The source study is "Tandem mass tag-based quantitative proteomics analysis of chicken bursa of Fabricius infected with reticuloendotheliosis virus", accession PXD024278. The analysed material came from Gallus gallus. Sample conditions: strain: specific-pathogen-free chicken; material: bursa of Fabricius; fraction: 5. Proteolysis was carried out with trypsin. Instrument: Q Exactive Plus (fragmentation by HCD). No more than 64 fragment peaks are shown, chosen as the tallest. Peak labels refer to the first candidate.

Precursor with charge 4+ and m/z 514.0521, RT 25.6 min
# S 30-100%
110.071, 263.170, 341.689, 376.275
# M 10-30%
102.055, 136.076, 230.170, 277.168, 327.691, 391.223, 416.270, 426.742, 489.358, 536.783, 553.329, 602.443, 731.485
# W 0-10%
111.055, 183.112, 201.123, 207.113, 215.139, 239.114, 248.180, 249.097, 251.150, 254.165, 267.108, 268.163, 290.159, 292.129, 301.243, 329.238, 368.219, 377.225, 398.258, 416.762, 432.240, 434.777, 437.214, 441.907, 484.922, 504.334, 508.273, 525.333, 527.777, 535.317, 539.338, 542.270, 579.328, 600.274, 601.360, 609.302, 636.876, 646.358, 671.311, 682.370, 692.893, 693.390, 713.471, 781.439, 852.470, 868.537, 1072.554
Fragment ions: 376.275 is y1, 489.358 is y2, 602.443 is y3, 731.485 is y4, 868.537 is y5, 434.777 is y5++, 601.360 is y8++, 636.876 is y9++, 329.238 is b1, 416.270 is b2, 553.329 is b3, 277.168 is b3++, 682.370 is b4, 341.689 is b4++, 781.439 is b5, 391.223 is b5++, 852.470 is b6, 426.742 is b6++, 508.273 is b7++, 1072.554 is b8, 536.783 is b8++, 713.471 is y4-H2O, 398.258 is b2-H2O, 535.317 is b3-H2O, 268.163 is b3-H2O++, 527.777 is b8-H2O++, 301.243 is a1, 525.333 is a3, 239.114 is int. HE-CO, 249.097 is int. HE-H2O, 251.150 is int. LH, 267.108 is int. HE, 292.129 is int. AYG, 437.214 is int. HEVA, 102.055 is imm(E), 110.071 is imm(H), 136.076 is imm(Y), 230.170 is tag ion
Peptide matches:
#1 [TMT6plex]-VSHEVAYGLHELLK[TMT6plex], probability 99%
Modifications: a TMT 6/10/11-plex tag on the N-terminus and a TMT 6/10/11-plex tag on K14 | Monoisotopic mass: 2052.1774 Da | Precursor error: +0.9 ppm | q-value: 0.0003 | From protein: Golgi-specific brefeldin A-resistance guanine nucleotide exchange factor 1 (GBF1, A0A8V0ZGA4) | Organism: Gallus gallus | Precursor neutral mass: 2052.179 Da | Order not fixed by the main ion series: none